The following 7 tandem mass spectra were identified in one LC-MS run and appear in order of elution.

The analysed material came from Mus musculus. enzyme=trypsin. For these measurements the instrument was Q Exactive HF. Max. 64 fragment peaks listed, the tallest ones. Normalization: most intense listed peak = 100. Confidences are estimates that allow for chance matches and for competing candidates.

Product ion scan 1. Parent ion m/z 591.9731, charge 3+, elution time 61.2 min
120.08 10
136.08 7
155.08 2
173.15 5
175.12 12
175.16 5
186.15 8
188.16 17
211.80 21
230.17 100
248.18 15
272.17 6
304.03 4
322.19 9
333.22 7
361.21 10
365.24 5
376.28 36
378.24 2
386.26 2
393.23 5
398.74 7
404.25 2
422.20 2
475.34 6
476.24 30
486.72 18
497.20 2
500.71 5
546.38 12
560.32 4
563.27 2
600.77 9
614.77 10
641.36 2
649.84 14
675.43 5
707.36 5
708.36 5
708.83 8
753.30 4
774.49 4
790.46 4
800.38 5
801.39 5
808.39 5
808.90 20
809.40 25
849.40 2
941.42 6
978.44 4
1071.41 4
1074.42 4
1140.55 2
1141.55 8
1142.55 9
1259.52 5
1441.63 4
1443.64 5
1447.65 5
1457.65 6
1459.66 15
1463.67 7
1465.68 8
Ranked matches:
  (+229.16)-MDSTANEVEAVK(+229.16) and a sodium ion in place of a proton (+21.982 Da), position not fixed by the fragments: probable, 90%
Protein's organism: Mus musculus
Fragment matches:
120.08 10 n/a
136.08 7 n/a
155.08 2 n/a
173.15 5 n/a
175.12 12 n/a
175.16 5 n/a
186.15 8 n/a
188.16 17 n/a
211.80 21 n/a
230.17 100 intact tag
248.18 15 n/a
272.17 6 n/a
304.03 4 n/a
322.19 9 n/a
333.22 7 a1
361.21 10 b1
365.24 5 n/a
376.28 36 y1
378.24 2 n/a
386.26 2 n/a
393.23 5 n/a
398.74 7 n/a
404.25 2 n/a
422.20 2 n/a
475.34 6 y2
476.24 30 b2
486.72 18 n/a
497.20 2 n/a
500.71 5 n/a
546.38 12 y3
560.32 4 n/a
563.27 2 b3
600.77 9 n/a
614.77 10 n/a
641.36 2 n/a
649.84 14 y10^2
675.43 5 y4
707.36 5 y11^2
708.36 5 n/a
708.83 8 n/a
753.30 4 n/a
774.49 4 y5
790.46 4 n/a
800.38 5 n/a
801.39 5 n/a
808.39 5 n/a
808.90 20 n/a
809.40 25 n/a
849.40 2 b6
941.42 6 n/a
978.44 4 n/a
1071.41 4 n/a
1074.42 4 n/a
1140.55 2 n/a
1141.55 8 n/a
1142.55 9 n/a
1259.52 5 n/a
1441.63 4 n/a
1443.64 5 n/a
1447.65 5 n/a
1457.65 6 n/a
1459.66 15 n/a
1463.67 7 n/a
1465.68 8 n/a

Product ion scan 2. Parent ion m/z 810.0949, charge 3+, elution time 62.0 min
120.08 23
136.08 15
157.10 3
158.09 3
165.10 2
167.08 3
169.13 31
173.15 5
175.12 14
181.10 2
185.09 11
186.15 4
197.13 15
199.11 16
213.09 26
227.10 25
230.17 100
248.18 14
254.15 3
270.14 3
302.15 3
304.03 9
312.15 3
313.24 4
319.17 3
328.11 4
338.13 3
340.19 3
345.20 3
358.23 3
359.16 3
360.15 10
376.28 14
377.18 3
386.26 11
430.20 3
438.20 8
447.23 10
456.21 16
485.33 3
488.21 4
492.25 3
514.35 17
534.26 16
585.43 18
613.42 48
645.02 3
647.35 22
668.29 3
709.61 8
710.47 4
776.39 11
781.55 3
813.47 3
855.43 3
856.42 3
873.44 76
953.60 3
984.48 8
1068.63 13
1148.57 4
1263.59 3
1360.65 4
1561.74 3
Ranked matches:
  VGVK(+229.16)PVGSDPDFQPELSGAGSR: probable, 95%
Chemical formula: C103[13C]4H171N28[15N]O35
Theoretical neutral mass: 2427.2597 Da
Share of listed intensity explained: 64%
Protein's organism: Mus musculus
Order taken from the database: V1-G2, V3-K4, V6-S8, F12-Q13, G18-A19, G20-S21
Fragment matches:
120.08 23 imm(F)
136.08 15 n/a
157.10 3 b2
158.09 3 y1-NH3
165.10 2 n/a
167.08 3 n/a
169.13 31 n/a
173.15 5 n/a
175.12 14 y1
181.10 2 n/a
185.09 11 n/a
186.15 4 n/a
197.13 15 n/a
199.11 16 n/a
213.09 26 n/a
227.10 25 n/a
230.17 100 intact tag
248.18 14 n/a
254.15 3 internal PVG
270.14 3 n/a
302.15 3 y3-NH3
304.03 9 n/a
312.15 3 n/a
313.24 4 n/a
319.17 3 y3
328.11 4 internal DPD
338.13 3 n/a
340.19 3 internal PEL
345.20 3 n/a
358.23 3 n/a
359.16 3 internal VGSD
360.15 10 internal PDF
376.28 14 n/a
377.18 3 n/a
386.26 11 n/a
430.20 3 y5-NH3
438.20 8 n/a
447.23 10 y5
456.21 16 internal PVGSD
485.33 3 n/a
488.21 4 internal PDFQ
492.25 3 y10-H2O^2
514.35 17 internal GVK(+229.16)
534.26 16 y6
585.43 18 a4
613.42 48 b4
645.02 3 n/a
647.35 22 y7
668.29 3 n/a
709.61 8 n/a
710.47 4 b5
776.39 11 y8
781.55 3 n/a
813.47 3 n/a
855.43 3 y9-H2O
856.42 3 y9-NH3
873.44 76 y9
953.60 3 b8
984.48 8 y10-NH3
1068.63 13 b9
1148.57 4 y11
1263.59 3 y12
1360.65 4 y13
1561.74 3 n/a

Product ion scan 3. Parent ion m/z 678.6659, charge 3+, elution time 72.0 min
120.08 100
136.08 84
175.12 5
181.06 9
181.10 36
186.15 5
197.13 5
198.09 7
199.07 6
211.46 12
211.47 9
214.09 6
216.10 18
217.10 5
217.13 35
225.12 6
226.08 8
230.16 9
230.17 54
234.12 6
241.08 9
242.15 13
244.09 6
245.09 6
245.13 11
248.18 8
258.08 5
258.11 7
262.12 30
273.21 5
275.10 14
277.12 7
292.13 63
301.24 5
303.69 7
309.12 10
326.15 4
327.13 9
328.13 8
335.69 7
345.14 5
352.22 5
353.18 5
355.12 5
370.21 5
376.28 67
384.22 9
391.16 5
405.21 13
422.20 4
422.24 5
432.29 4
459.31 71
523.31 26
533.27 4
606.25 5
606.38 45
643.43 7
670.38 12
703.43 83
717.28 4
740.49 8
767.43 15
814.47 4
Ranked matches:
  YQLQSQENFEPFM(+15.99)K(+229.16): confident, 99%
Chemical formula: C89[13C]4H137N20[15N]O28S
Theoretical neutral mass: 2032.9767 Da
Share of listed intensity explained: 65%
Protein's organism: Mus musculus
Order taken from the database: Y1-Q2, S5-E10
Fragment matches:
120.08 100 imm(F)
136.08 84 imm(Y)
175.12 5 n/a
181.06 9 n/a
181.10 36 n/a
186.15 5 n/a
197.13 5 n/a
198.09 7 n/a
199.07 6 n/a
211.46 12 n/a
211.47 9 n/a
214.09 6 n/a
216.10 18 n/a
217.10 5 n/a
217.13 35 n/a
225.12 6 n/a
226.08 8 n/a
230.16 9 n/a
230.17 54 intact tag
234.12 6 n/a
241.08 9 n/a
242.15 13 n/a
244.09 6 n/a
245.09 6 n/a
245.13 11 n/a
248.18 8 n/a
258.08 5 n/a
258.11 7 n/a
262.12 30 n/a
273.21 5 n/a
275.10 14 b2-NH3
277.12 7 n/a
292.13 63 b2
301.24 5 n/a
303.69 7 y3-CH4SO^2
309.12 10 n/a
326.15 4 n/a
327.13 9 internal SQE-H2O
328.13 8 n/a
335.69 7 y3^2
345.14 5 internal SQE
352.22 5 y4-CH4SO^2
353.18 5 n/a
355.12 5 n/a
370.21 5 internal QLQ
376.28 67 y1
384.22 9 y4^2
391.16 5 internal ENF
405.21 13 b3
422.20 4 n/a
422.24 5 n/a
432.29 4 n/a
459.31 71 y2-CH4SO
523.31 26 y2
533.27 4 b4
606.25 5 n/a
606.38 45 y3-CH4SO
643.43 7 n/a
670.38 12 y3
703.43 83 y4-CH4SO
717.28 4 n/a
740.49 8 n/a
767.43 15 y4
814.47 4 n/a

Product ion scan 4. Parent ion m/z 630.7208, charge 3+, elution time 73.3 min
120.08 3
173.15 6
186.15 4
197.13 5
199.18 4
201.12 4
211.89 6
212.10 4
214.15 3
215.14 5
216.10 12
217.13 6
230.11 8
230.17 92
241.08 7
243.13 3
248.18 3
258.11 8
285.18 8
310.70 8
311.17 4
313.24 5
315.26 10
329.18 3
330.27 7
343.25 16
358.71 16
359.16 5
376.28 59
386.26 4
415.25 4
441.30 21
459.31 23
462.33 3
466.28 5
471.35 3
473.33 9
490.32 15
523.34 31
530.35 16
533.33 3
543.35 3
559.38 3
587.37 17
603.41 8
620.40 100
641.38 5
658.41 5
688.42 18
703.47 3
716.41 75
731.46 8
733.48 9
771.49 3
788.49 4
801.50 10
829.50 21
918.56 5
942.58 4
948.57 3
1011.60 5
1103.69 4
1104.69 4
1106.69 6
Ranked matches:
  K(+229.16)TQEILSQLPFK(+229.16): confident, 98%
Chemical formula: C82[13C]8H150N18[15N]2O23
Theoretical neutral mass: 1889.1392 Da
Share of listed intensity explained: 76%
Protein's organism: Mus musculus
Order taken from the database: K1-T2, S7-Q8
Fragment matches:
120.08 3 imm(F)
173.15 6 n/a
186.15 4 n/a
197.13 5 n/a
199.18 4 n/a
201.12 4 internal LS
211.89 6 n/a
212.10 4 internal TQ-H2O
214.15 3 n/a
215.14 5 internal EI-CO
216.10 12 internal SQ
217.13 6 n/a
230.11 8 internal TQ
230.17 92 intact tag
241.08 7 n/a
243.13 3 internal EI
248.18 3 n/a
258.11 8 internal QE
285.18 8 b3-H2O^2
310.70 8 y3^2
311.17 4 internal LSQ-H2O
313.24 5 n/a
315.26 10 n/a
329.18 3 internal LSQ
330.27 7 a1
343.25 16 n/a
358.71 16 b4^2
359.16 5 internal TQE
376.28 59 y1
386.26 4 n/a
415.25 4 b5^2
441.30 21 b2-H2O
459.31 23 b2
462.33 3 n/a
466.28 5 y6-NH3^2
471.35 3 n/a
473.33 9 n/a
490.32 15 n/a
523.34 31 y2
530.35 16 n/a
533.33 3 n/a
543.35 3 n/a
559.38 3 a3
587.37 17 b3
603.41 8 n/a
620.40 100 y3
641.38 5 n/a
658.41 5 n/a
688.42 18 a4
703.47 3 n/a
716.41 75 b4
731.46 8 n/a
733.48 9 y4
771.49 3 n/a
788.49 4 n/a
801.50 10 a5
829.50 21 b5
918.56 5 n/a
942.58 4 b6
948.57 3 y6
1011.60 5 b7-H2O
1103.69 4 n/a
1104.69 4 n/a
1106.69 6 n/a

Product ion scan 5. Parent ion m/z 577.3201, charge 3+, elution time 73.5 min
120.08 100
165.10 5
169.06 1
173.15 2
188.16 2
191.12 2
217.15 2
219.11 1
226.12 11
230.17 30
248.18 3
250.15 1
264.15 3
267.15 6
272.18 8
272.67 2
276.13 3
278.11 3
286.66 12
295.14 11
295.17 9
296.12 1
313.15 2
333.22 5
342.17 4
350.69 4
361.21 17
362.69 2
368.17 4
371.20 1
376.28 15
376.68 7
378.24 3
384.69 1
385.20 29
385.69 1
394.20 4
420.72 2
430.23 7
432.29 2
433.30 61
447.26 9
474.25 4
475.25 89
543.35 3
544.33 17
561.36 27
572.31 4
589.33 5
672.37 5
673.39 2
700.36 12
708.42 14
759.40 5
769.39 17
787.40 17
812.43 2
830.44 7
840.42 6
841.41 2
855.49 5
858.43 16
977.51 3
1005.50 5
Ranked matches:
  (+229.16)-MVEVDIYESGK(+229.16) selected as M+2: probable, 90%
Chemical formula: C71[13C]8H128N14[15N]2O24S
Theoretical neutral mass: 1726.9217 Da
Share of listed intensity explained: 20%
Protein's organism: Mus musculus
Order taken from the database: V2-I6, Y7-S9
Fragment matches:
120.08 100 n/a
165.10 5 n/a
169.06 1 n/a
173.15 2 n/a
188.16 2 n/a
191.12 2 n/a
217.15 2 y2^2
219.11 1 n/a
226.12 11 n/a
230.17 30 intact tag
248.18 3 n/a
250.15 1 n/a
264.15 3 n/a
267.15 6 n/a
272.18 8 n/a
272.67 2 n/a
276.13 3 n/a
278.11 3 n/a
286.66 12 n/a
295.14 11 n/a
295.17 9 n/a
296.12 1 n/a
313.15 2 n/a
333.22 5 a1
342.17 4 n/a
350.69 4 n/a
361.21 17 b1
362.69 2 n/a
368.17 4 n/a
371.20 1 n/a
376.28 15 y1
376.68 7 n/a
378.24 3 n/a
384.69 1 n/a
385.20 29 n/a
385.69 1 n/a
394.20 4 n/a
420.72 2 n/a
430.23 7 n/a
432.29 2 n/a
433.30 61 y2
447.26 9 n/a
474.25 4 n/a
475.25 89 n/a
543.35 3 n/a
544.33 17 n/a
561.36 27 n/a
572.31 4 n/a
589.33 5 n/a
672.37 5 n/a
673.39 2 n/a
700.36 12 n/a
708.42 14 n/a
759.40 5 n/a
769.39 17 n/a
787.40 17 n/a
812.43 2 y5
830.44 7 n/a
840.42 6 n/a
841.41 2 n/a
855.49 5 n/a
858.43 16 n/a
977.51 3 n/a
1005.50 5 n/a

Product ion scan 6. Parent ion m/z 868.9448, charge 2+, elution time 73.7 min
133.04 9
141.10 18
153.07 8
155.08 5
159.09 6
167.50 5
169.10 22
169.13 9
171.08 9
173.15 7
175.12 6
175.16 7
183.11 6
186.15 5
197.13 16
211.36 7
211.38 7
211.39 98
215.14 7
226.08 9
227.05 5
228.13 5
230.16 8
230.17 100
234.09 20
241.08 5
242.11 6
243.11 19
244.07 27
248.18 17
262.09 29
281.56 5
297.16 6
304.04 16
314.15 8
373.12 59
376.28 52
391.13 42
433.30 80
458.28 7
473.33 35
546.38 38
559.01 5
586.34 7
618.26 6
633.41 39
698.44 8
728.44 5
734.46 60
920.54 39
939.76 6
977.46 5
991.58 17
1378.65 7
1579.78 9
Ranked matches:
  C(+57.02)TELNQAWTSLGK(+229.16): confident, 99%
Chemical formula: C72[13C]4H122N19[15N]O24S
Theoretical neutral mass: 1735.8766 Da
Share of listed intensity explained: 61%
Protein's organism: Mus musculus
Order taken from the database: C1-T2, L4-N5
Fragment matches:
133.04 9 a1
141.10 18 n/a
153.07 8 n/a
155.08 5 n/a
159.09 6 imm(W)
167.50 5 n/a
169.10 22 n/a
169.13 9 n/a
171.08 9 n/a
173.15 7 n/a
175.12 6 n/a
175.16 7 n/a
183.11 6 n/a
186.15 5 n/a
197.13 16 n/a
211.36 7 n/a
211.38 7 n/a
211.39 98 n/a
215.14 7 n/a
226.08 9 n/a
227.05 5 n/a
228.13 5 internal LN
230.16 8 n/a
230.17 100 intact tag
234.09 20 a2
241.08 5 n/a
242.11 6 n/a
243.11 19 internal NQ
244.07 27 b2-H2O
248.18 17 n/a
262.09 29 b2
281.56 5 n/a
297.16 6 n/a
304.04 16 n/a
314.15 8 internal NQA
373.12 59 b3-H2O
376.28 52 y1
391.13 42 b3
433.30 80 y2
458.28 7 n/a
473.33 35 n/a
546.38 38 y3
559.01 5 n/a
586.34 7 n/a
618.26 6 b5
633.41 39 y4
698.44 8 n/a
728.44 5 n/a
734.46 60 y5
920.54 39 y6
939.76 6 n/a
977.46 5 n/a
991.58 17 y7
1378.65 7 n/a
1579.78 9 n/a

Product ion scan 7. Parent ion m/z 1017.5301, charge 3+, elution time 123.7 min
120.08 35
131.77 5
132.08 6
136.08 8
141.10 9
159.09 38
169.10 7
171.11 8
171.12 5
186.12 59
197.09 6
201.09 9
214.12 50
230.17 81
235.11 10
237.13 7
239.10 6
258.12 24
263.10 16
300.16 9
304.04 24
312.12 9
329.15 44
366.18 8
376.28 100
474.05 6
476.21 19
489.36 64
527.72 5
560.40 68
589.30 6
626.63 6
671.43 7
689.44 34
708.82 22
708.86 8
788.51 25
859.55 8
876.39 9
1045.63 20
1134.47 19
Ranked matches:
  NVDFLIAEYFEHVEEAVWAVEALK(+229.16): probable, 90%
Chemical formula: C141[13C]4H213N30[15N]O41
Theoretical neutral mass: 3049.5640 Da
Share of listed intensity explained: 85%
Protein's organism: Mus musculus
Order taken from the database: N1-V2, I6-V17
Fragment matches:
120.08 35 imm(F)
131.77 5 n/a
132.08 6 n/a
136.08 8 imm(Y)
141.10 9 n/a
159.09 38 imm(W)
169.10 7 n/a
171.11 8 internal AV
171.12 5 n/a
186.12 59 a2
197.09 6 b2-NH3
201.09 9 internal AE
214.12 50 b2
230.17 81 intact tag
235.11 10 internal DF-CO
237.13 7 internal HV
239.10 6 n/a
258.12 24 internal WA
263.10 16 internal DF
300.16 9 internal EAV
304.04 24 n/a
312.12 9 b3-NH3
329.15 44 b3
366.18 8 internal EHV
376.28 100 y1
474.05 6 n/a
476.21 19 b4
489.36 64 y2
527.72 5 n/a
560.40 68 y3
589.30 6 b5
626.63 6 n/a
671.43 7 y4-H2O
689.44 34 y4
708.82 22 n/a
708.86 8 n/a
788.51 25 y5
859.55 8 y6
876.39 9 n/a
1045.63 20 y7
1134.47 19 n/a